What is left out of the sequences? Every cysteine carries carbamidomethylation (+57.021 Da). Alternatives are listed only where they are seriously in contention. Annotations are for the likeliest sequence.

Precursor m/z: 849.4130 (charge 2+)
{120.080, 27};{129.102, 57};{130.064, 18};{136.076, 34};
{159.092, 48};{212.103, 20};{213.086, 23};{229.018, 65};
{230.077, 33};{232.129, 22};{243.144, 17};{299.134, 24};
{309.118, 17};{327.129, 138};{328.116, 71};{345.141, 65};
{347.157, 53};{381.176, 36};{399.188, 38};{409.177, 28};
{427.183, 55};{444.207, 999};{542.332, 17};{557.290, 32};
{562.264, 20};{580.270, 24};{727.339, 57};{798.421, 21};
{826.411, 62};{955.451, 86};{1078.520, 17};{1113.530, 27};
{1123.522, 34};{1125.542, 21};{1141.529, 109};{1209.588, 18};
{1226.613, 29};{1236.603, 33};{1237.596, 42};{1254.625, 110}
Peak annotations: y_2 +NV = 232.129 | y_3 +N(deam) = 347.157 | y_4 +P = 444.207 | y_5 +I = 557.290 | b_2 +KN = 243.144 | b_5 +SSY = 580.270 | b_6 +F = 727.339 | b_7 +V = 826.411 | b_8 +E = 955.451 | b_9 +W = 1141.529 | b_10 +I = 1254.625 | y_4-17 = 427.183 | b_5-18 = 562.264 | b_9-18 = 1123.522 | b_10-18 = 1236.603 | b_10-17 = 1237.596 | a_9 = 1113.530 | a_10 = 1226.613 | PN(deam) internal = 213.086 | N(deam)N internal = 230.077 | PN(deam)N internal = 327.129 | immonium F = 120.080 | immonium Y = 136.076 | immonium W = 159.092
Possible identities:
  KNSSYFVEWIPN(deam)NV | 0.70
  KNSSYFVEWIPNN(deam)V | 0.30
The fragments leave the site open.
Neutral mass: 1696.811 Da

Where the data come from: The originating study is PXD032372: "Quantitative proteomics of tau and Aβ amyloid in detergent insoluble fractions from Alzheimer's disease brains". The analysed material came from Homo sapiens. Recorded for this sample: material: frontal cortex; clinical group: Alzheimer's disease. Proteins were proteolysed with Lys-N. Peptides were fragmented with HCD and the spectra were recorded on Orbitrap Eclipse.